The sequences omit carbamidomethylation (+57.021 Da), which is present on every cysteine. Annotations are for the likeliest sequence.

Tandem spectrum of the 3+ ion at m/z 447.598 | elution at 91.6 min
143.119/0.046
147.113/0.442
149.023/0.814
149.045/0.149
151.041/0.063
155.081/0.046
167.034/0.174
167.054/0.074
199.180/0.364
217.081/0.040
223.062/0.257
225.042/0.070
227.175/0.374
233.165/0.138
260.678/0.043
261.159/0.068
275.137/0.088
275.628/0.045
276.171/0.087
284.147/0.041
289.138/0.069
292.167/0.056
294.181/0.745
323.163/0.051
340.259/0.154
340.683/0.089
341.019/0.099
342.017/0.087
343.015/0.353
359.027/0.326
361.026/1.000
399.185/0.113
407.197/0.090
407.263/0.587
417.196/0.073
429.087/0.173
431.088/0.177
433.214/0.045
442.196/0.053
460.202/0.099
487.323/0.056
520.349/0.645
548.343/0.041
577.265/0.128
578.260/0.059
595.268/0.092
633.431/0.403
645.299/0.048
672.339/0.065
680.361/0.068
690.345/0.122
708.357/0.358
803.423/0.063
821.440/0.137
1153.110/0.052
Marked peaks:
147.113,y1
294.181,y2
407.263,y3
520.349,y4
260.678,y4++
633.431,y5
292.167,b2
407.197,b3
595.268,b5
708.357,b6
821.440,b7
276.171,y2-H2O
275.137,b2-NH3
577.265,b5-H2O
289.138,b5-H2O++
690.345,b6-H2O
803.423,b7-H2O
680.361,a6
340.259,int. LLI
417.196,int. DTSL
Proposed peptide: YKDTSLLILFK (confident, 99%)
Chemical formula: C65H105N13O17
Monoisotopic mass: 1339.7751 Da
Explained intensity: 44%
Bond coverage: 8 of 10
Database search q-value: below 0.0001
Species: Cricetulus griseus
Precursor neutral mass: 1339.772 Da
Order taken from the database: Y1-K2, T4-S5

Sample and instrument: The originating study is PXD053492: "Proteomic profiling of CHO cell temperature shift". Species sampled: Cricetulus griseus. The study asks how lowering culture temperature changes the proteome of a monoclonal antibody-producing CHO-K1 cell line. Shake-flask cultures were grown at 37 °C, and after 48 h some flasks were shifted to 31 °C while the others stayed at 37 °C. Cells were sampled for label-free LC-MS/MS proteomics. Sample conditions: strain: CHO-K1 (monoclonal antibody producing); material: cells; medium: SFM-II; treatment: temperature shift to 31 °C. The digest was prepared with trypsin. Fragmentation was carried out by HCD, with Orbitrap Eclipse as the instrument.